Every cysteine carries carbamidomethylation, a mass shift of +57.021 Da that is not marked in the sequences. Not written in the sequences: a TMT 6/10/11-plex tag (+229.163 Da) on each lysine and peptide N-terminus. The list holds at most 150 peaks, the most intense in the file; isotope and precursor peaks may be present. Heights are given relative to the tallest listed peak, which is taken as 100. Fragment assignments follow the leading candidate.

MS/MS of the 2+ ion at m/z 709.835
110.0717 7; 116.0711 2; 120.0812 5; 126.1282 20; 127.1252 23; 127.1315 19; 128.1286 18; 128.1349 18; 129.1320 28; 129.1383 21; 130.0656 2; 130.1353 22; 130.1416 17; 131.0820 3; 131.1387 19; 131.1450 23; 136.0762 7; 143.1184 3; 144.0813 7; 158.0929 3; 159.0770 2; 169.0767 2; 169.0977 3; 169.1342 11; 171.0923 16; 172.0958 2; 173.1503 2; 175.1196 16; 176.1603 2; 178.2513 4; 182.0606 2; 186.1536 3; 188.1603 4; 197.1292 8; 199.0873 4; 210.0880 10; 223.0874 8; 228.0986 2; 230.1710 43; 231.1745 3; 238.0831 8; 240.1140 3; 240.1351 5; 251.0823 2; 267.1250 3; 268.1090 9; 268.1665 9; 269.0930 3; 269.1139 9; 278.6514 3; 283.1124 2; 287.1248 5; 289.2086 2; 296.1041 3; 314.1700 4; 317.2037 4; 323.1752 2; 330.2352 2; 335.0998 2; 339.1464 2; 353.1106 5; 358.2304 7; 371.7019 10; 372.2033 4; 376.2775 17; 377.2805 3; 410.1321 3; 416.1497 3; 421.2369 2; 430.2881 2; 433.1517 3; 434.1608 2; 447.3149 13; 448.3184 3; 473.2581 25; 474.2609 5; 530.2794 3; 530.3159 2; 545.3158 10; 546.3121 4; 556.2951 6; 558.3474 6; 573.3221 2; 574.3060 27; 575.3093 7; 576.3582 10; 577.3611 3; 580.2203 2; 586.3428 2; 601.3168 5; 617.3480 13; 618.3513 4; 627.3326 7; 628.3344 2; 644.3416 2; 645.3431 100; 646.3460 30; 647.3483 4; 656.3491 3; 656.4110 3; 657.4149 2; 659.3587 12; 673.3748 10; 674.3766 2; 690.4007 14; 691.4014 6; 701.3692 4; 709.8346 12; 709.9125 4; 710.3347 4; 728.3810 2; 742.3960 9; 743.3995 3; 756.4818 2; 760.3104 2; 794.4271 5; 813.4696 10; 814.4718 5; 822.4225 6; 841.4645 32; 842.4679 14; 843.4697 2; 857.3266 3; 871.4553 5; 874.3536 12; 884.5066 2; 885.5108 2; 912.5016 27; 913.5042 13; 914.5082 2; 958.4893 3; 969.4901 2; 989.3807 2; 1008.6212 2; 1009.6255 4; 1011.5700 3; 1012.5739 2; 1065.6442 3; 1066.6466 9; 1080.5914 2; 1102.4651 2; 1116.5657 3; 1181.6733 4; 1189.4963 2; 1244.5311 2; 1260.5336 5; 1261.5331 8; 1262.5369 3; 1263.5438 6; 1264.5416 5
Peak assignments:
y1: 175.1196
y5: 760.3104
y6: 874.3536
y7: 989.3807
y8: 1102.4651
b1: 317.2037
b2: 430.2881
b3: 545.3158
b4: 659.3587
b5: 822.4225
b6: 969.4901
y1-NH3: 158.0929
y3-NH3: 433.1517
y4-NH3: 580.2203
y6-NH3: 857.3266
a1: 289.2086
a5: 794.4271
p 2+: 709.8346
imm. F: 120.0812
imm. Y: 136.0762
intact tag: 230.1710
reporter: 126.1282
reporter: 127.1252
reporter: 127.1315
reporter: 128.1286
reporter: 128.1349
reporter: 129.1320
reporter: 129.1383
reporter: 130.1353
reporter: 130.1416
reporter: 131.1387
reporter: 131.1450
intact tag M+1: 231.1745
p 2+ M+1: 710.3347
Top hit: SLDNYFCDR, 90%
Mods: only the fixed ones
Calculated mass: 1417.6499 Da
Share of listed intensity explained: 34%
Backbone bonds with an ion: 7 of 8
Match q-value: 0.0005
Observed mass: 1417.655 Da
Order not shown by the fragments: C7-D8

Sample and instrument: The biological source of the sample is Desulfitobacterium hafniense DCB-2. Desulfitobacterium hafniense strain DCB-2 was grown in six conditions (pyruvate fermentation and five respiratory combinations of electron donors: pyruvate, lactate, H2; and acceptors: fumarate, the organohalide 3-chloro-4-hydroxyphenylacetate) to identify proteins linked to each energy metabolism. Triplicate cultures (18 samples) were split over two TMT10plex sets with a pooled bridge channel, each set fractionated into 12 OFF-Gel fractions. The sample: strain: DCB-2; material: cells; extract: OFF-Gel peptide fraction; fraction: 01. Digested with trypsin. Spectra from Orbitrap Fusion Lumos, fragmentation method HCD.